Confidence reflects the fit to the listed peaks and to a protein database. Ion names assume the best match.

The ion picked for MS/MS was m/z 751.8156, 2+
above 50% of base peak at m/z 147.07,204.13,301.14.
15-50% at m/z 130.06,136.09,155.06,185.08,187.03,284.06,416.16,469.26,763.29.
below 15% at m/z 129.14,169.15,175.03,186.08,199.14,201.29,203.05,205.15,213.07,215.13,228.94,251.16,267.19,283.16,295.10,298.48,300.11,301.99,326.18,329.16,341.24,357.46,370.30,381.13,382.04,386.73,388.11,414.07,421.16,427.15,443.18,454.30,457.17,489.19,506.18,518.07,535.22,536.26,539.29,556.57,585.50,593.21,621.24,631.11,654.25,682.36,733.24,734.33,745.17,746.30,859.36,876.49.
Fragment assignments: 130.06 = y1-NH3 | 147.07 = y1 | 187.03 = y2-NH3 | 204.13 = y2 | 267.19 = a2 | 283.16 = y3-H2O | 295.10 = b2 | 301.14 = y3 | 416.16 = y4 | 421.16 = b4-H3PO4 | 535.22 = b5-H3PO4 | 763.29 = b7-H3PO4
Likeliest peptide: M(ox)FGS(ph)NLDLLDPGQ, confident
Mods: oxidation on M1 and phosphorylation on S4 | Chemical formula: C61H96N15O25PS | Theoretical neutral mass: 1501.6160 Da | Error: +0.4 ppm | Cleavages seen: 5 of 12 | Neutral mass: 1501.617 Da

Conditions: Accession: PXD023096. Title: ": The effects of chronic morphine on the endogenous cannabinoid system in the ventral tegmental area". The sample material stems from Rattus norvegicus. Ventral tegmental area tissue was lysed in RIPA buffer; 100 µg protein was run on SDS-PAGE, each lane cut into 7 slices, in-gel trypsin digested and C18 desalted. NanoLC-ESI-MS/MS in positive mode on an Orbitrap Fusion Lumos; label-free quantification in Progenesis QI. Recorded for this sample: strain: Sprague Dawley; material: ventral tegmental area tissue; extract: RIPA lysate, SDS-PAGE in-gel trypsin digest. MS/MS acquired on Orbitrap Fusion Lumos. Fragment tolerance: 0.5 m/z.